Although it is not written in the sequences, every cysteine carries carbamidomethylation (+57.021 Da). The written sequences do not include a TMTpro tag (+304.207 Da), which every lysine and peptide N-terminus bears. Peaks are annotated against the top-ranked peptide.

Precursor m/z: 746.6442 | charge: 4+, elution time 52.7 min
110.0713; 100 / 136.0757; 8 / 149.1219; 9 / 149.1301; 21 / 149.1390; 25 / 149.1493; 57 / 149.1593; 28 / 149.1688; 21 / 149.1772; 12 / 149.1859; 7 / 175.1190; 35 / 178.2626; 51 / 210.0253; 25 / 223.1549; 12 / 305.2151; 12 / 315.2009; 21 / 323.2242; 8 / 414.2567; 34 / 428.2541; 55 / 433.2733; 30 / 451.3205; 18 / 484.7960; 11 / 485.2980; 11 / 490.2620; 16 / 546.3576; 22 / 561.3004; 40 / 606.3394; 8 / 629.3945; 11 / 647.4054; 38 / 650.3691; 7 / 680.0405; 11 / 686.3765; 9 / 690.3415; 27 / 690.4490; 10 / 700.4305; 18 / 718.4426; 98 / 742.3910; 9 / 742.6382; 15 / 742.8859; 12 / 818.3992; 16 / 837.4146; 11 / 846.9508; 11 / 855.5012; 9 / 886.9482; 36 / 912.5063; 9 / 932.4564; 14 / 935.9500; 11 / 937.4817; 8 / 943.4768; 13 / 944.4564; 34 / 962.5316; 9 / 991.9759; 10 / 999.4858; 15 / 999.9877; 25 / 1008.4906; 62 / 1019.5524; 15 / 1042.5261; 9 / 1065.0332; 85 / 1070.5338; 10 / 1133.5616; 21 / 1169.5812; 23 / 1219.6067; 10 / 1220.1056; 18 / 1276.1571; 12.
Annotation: 175.12 is y1 +R, 490.26 is y4 +SVE, 561.30 is y5 +A, 690.34 is y6 +E, 818.40 is y7 +Q, 837.41 is y14^2, 886.95 is y15^2 +V, 944.46 is y16^2 +D, 1008.49 is y17^2 +Q, 1065.03 is y18^2 +L, 1133.56 is y19^2 +H, 1219.61 is y21^2 +TA, 1276.16 is y22^2 +L, 433.27 is b1 +Q, 546.36 is b2 +L, 647.41 is b3 +T, 718.44 is b4 +A, 855.50 is b5 +H, 428.25 is b5^2, 484.80 is b6^2 +L, 606.34 is b8^2 +QD, 962.53 is b14^2, 1019.55 is b15^2 +N, 680.04 is b15^3, 935.95 is y16-17^2, 999.49 is y17-18^2, 629.39 is b3-18, 700.43 is b4-18, 846.95 is b12-17^2, 690.45 is a4, 742.39 is p-17^4, 110.07 is imm(H), 305.22 is whole tag, 485.30 is b6^2 isotope, 742.64 is p-17^4 isotope, 742.89 is p-17^4 2nd isotope, 999.99 is y17-18^2 isotope, 1220.11 is y21^2 isotope
Proposed sequence: QLTAHLQDVNRELTNQQEASVER
Estimated probability: 0.99
Runners-up: nothing close
PTMs: only the fixed ones | Calculated monoisotopic mass: 2982.5444 Da | Error: +1.1 ppm | Bond coverage: 16 of 22 | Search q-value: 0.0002 | Stretches of unproven order: N10-T14, S20-E22

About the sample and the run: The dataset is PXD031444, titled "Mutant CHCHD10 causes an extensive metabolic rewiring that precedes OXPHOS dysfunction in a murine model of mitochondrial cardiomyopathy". The biological material was derived from Mus musculus. The sample: material: heart. The peptides come from proteins digested with trypsin. Spectra from Orbitrap Fusion Lumos, fragmentation method HCD.